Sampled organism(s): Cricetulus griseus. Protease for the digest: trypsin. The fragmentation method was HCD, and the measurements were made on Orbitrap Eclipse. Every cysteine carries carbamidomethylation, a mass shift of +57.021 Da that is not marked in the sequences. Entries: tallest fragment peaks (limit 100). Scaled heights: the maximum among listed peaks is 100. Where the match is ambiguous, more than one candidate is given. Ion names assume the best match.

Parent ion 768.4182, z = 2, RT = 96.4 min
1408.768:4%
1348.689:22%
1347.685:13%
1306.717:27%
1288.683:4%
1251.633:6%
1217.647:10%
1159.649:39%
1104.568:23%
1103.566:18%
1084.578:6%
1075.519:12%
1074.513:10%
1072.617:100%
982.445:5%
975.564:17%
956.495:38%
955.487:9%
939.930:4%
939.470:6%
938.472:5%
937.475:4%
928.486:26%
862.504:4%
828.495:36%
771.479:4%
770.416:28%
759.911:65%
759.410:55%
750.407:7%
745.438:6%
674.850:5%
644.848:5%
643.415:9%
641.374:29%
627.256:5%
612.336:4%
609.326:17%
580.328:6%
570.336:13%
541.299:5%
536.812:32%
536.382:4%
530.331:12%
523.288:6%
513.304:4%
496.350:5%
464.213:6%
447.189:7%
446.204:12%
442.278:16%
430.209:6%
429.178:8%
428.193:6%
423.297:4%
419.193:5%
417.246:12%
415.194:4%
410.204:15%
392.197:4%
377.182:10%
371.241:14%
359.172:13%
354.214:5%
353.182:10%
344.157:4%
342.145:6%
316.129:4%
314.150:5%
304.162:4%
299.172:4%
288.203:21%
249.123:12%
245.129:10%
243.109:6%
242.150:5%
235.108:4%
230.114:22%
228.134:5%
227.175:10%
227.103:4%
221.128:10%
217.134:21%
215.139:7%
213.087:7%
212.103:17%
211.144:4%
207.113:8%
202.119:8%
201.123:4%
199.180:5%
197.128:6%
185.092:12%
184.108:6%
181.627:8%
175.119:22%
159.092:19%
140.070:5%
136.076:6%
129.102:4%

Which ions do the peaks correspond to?
m/z 175.119: y1
m/z 185.092: SP internal
m/z 199.180: IL-CO internal
m/z 202.119: a2
m/z 207.113: FS-CO internal
m/z 212.103: b2-H2O
m/z 213.087: b2-NH3
m/z 217.134: PF-CO internal
m/z 221.128: TF-CO internal
m/z 227.175: IL internal
m/z 230.114: b2
m/z 235.108: FS internal
m/z 242.150: QI internal
m/z 245.129: PF internal
m/z 249.123: TF internal
m/z 288.203: y2
m/z 299.172: GQI internal
m/z 359.172: b3-H2O
m/z 377.182: b3
m/z 417.246: y3
m/z 430.209: PFGQ internal
m/z 446.204: b4-H2O
m/z 447.189: b4-NH3
m/z 464.213: b4
m/z 513.304: y4-NH3
m/z 530.331: y4
m/z 536.812: y9^2
m/z 580.328: y10^2
m/z 643.415: y5
m/z 759.410: prec-H2O^2
m/z 759.911: prec-H2O^2 13C
m/z 771.479: y6
m/z 828.495: y7
m/z 975.564: y8
m/z 1072.617: y9
m/z 1159.649: y10
m/z 1306.717: y11

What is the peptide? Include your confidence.
QTFSPFGQILEIR
Probability: 99%
Likely also present: ELQGLATNQPFFWEAQAPVR [z=3] - y3 371.241, y4 442.278, b5 541.299, y5 570.336, b6 612.336, y6 641.374, y7 770.416, b9 955.487, y8 956.495, y9 1103.566, y11 1347.685